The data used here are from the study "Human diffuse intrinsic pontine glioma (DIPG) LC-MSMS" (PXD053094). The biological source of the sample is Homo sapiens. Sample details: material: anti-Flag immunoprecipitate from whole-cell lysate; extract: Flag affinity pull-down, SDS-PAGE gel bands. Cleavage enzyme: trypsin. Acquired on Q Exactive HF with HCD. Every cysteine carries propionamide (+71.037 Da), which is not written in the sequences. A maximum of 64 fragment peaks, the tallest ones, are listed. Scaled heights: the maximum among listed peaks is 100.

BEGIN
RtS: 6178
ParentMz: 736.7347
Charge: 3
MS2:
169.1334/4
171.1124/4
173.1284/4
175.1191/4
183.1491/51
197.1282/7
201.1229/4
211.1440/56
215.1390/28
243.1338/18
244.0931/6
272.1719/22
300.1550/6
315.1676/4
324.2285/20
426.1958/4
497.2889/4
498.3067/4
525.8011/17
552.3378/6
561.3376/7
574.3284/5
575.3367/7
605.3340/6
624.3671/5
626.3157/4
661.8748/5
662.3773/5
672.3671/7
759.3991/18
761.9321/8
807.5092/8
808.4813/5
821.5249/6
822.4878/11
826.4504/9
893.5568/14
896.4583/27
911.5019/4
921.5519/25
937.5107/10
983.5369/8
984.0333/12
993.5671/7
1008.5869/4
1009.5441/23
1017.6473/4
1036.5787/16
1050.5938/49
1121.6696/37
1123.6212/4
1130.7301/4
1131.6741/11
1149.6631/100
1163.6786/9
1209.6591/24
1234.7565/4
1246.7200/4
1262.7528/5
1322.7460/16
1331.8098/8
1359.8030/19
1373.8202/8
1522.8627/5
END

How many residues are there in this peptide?
Its length is 21 residues.

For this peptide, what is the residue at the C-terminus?
R (arginine).

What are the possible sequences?
LEGSGLESIISIIHSSLAEPR - 0.99

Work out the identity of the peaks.
y1+ +R = 175.1191 | y2+ +P = 272.1719 | y6+ = 672.3671 | y7+ +S = 759.3991 | y8+ +H = 896.4583 | y9+ +I = 1009.5441 | y11+ +SI = 1209.6591 | y11++ = 605.3340 | y12+ +I = 1322.7460 | y12++ = 661.8748 | y14+ +SI = 1522.8627 | y14++ = 761.9321 | y15++ +E = 826.4504 | y17++ +GL = 911.5019 | y19++ +GS = 983.5369 | b2+ +LE = 243.1338 | b3+ +G = 300.1550 | b5-H2O+ = 426.1958 | a2+ = 215.1390 | internal GSGL = 315.1676 | y12++ M+1 = 662.3773 | y19++ M+1 = 984.0333

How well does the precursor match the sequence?
Computed m/z 736.7339, giving +1.1 ppm error.

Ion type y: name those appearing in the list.
y1, y2, y6, y7, y8, y9, y11, y12, y14, y15, y17 and y19.

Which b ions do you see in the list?
b2 and b3.